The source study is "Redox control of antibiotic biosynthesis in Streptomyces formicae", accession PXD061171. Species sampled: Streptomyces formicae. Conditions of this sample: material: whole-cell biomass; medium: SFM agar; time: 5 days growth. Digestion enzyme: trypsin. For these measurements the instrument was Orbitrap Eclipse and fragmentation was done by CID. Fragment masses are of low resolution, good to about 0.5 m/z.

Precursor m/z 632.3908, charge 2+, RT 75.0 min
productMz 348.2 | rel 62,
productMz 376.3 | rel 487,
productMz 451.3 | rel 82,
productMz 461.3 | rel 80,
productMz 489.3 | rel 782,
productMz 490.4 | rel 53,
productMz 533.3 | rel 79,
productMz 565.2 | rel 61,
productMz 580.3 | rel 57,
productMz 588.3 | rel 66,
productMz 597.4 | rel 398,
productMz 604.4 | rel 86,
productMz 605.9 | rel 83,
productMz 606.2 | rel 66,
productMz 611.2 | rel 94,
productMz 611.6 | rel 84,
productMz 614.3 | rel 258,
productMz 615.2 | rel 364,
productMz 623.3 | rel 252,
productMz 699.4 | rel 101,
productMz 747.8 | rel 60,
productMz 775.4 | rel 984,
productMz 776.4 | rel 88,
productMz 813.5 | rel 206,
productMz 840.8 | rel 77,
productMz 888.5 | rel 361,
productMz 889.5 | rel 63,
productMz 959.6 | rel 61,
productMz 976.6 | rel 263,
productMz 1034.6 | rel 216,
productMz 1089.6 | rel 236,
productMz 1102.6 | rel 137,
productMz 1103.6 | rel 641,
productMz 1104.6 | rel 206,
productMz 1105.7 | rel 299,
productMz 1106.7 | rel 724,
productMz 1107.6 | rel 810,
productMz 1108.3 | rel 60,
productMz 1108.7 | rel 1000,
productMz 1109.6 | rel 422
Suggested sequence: (tmtpro)-AIPLGGYIR
Probability: 99%
Calculated monoisotopic mass: 1262.7671 Da; Mass error: -0.1 ppm; Share of listed intensity explained: 40%; Backbone bonds with an ion: 6 of 8; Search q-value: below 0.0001; Source protein: Membrane-associated zinc metalloprotease (KY5_5840, A0A291QH23); Residues: 64-72; Protein's organism: Streptomyces formicae; Precursor neutral mass: 1262.767 Da; Residues the ladder does not order: P3-L4
Labelled peaks: 775.4 y7; 489.3 b2; 376.3 b1; 888.5 y8; 976.6 b7; 623.3 precursor-18^2+; 1089.6 b8; 813.5 b6; 699.4 b4; 776.4 y7 isotope; 451.3 y3; 461.3 a2; 889.5 y8 isotope; 348.2 a1; 959.6 b7-17; 565.2 y5; 490.4 b2 isotope